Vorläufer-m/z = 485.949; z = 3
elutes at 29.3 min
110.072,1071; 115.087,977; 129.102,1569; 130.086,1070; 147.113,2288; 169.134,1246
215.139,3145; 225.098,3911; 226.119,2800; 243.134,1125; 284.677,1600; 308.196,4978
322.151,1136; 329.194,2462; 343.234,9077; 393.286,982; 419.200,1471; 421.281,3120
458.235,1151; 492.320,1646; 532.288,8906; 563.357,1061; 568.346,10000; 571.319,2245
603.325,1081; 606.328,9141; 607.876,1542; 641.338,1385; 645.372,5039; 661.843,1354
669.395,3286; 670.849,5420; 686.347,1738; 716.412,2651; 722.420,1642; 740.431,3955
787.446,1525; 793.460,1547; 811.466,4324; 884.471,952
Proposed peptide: SHPPIIAATPQPVK - almost certain, 99%
Modified residues: none; Molecular formula: C67H110N18O18; Bond coverage: 10 of 13; Protein's organism: Homo sapiens; Neutral mass: 1454.825 Da
Marked peaks: 110.072 -> imm H, 129.102 -> y1-18, 130.086 -> y1-17, 147.113 -> y1, 225.098 -> b2, 226.119 -> internal PQ, 284.677 -> y5(2+), 308.196 -> internal PPI, 322.151 -> b3, 343.234 -> y3, 419.200 -> b4, 421.281 -> internal PPII, 492.320 -> internal PPIIA, 532.288 -> b5, 563.357 -> internal PPIIAA, 568.346 -> y5, 645.372 -> b6, 669.395 -> y6, 716.412 -> b7, 722.420 -> y7-18, 740.431 -> y7, 787.446 -> b8, 793.460 -> y8-18, 811.466 -> y8

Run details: Sample species: Homo sapiens. Fragmentation was done with HCD.